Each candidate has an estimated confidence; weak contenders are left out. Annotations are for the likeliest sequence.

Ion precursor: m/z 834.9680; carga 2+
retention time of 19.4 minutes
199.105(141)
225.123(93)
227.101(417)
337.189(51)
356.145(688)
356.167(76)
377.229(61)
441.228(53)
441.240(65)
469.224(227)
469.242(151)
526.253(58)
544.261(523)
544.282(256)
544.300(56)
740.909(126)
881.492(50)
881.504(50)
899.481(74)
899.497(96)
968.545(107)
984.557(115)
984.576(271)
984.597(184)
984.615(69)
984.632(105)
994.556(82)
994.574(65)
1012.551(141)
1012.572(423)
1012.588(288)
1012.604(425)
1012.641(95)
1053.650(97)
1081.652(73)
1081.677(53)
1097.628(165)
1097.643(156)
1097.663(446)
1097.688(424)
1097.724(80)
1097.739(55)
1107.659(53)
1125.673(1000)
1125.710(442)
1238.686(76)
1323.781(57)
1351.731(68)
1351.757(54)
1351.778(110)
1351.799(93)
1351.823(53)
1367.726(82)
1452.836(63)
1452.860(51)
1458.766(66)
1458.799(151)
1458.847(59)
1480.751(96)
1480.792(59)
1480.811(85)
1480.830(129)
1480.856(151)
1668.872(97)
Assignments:
y5 544.261
y14 1458.766
b10 1012.572
b11 1125.673
b13 1351.757
b14 1480.792
b14++ 740.909
y5-H2O 526.253
b10-H2O 994.574
b11-H2O 1107.659
a10 984.576
a11 1097.663
internal-PEE 356.145
internal-TIPE 441.240
internal-IPEE 469.224
Putative peptide: IPGTVVRTSTIPEELG (90%)
Modifications: none; Elemental formula: C73H125N19O25; Theoretical neutral mass: 1667.9094 Da; Precursor mass error: +7.2 ppm; Intensity explained: 40%; Cleavages seen: 5 of 15; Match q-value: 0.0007; Protein match: Probable phospholipid-transporting ATPase IIB (ATP9B, O43861); Organism: Homo sapiens; Observed mass: 1667.921 Da

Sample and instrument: Sample origin: Homo sapiens. Experimental condition: run type: fraction series; strain: IHW09060; material: HLA-homozygous B lymphoblastoid cells; medium: RPMI with 15% fetal bovine serum and sodium pyruvate; extract: HLA-DQ-bound peptides (SPVL3 antibody affinity eluate); fraction: RP-HPLC fraction 21. No digest: the peptides were measured without adding a protease. The instrument in this experiment was TripleTOF 5600.